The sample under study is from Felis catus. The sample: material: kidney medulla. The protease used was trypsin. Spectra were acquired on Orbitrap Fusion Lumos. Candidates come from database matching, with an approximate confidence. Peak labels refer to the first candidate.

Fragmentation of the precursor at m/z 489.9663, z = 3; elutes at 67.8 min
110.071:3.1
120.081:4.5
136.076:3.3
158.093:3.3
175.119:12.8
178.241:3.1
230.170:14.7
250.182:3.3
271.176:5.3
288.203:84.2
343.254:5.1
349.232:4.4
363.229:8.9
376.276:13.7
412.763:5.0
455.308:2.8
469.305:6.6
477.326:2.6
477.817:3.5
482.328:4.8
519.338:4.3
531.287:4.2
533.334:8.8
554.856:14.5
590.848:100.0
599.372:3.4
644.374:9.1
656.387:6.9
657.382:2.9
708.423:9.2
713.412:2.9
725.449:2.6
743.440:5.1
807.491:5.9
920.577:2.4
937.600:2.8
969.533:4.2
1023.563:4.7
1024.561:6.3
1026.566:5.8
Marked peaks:
* 175.119 = y1
* 288.203 = y2
* 531.287 = y4
* 644.374 = y5
* 743.440 = y6
* 969.533 = y8
* 343.254 = b1
* 250.182 = b2++
* 725.449 = b4
* 363.229 = b4++
* 412.763 = b5++
* 937.600 = b6
* 469.305 = b6++
* 533.334 = b7++
* 590.848 = b8++
* 158.093 = y1-NH3
* 271.176 = y2-NH3
* 482.328 = b2-NH3
* 708.423 = b4-NH3
* 807.491 = b5-NH3
* 920.577 = b6-NH3
* 230.170 = cleaved tag
Best hit: [+229.1629]-LRPEVLQDLR
Confidence: almost certain
Molecular formula: C62[13C]4H115N18[15N]O18
Bond coverage: 8 of 9
Source protein: Hippocalcin-like protein 1 (HPCAL1, A0ABI7X9A2)
Protein positions: 8-17
Precursor neutral mass: 1466.877 Da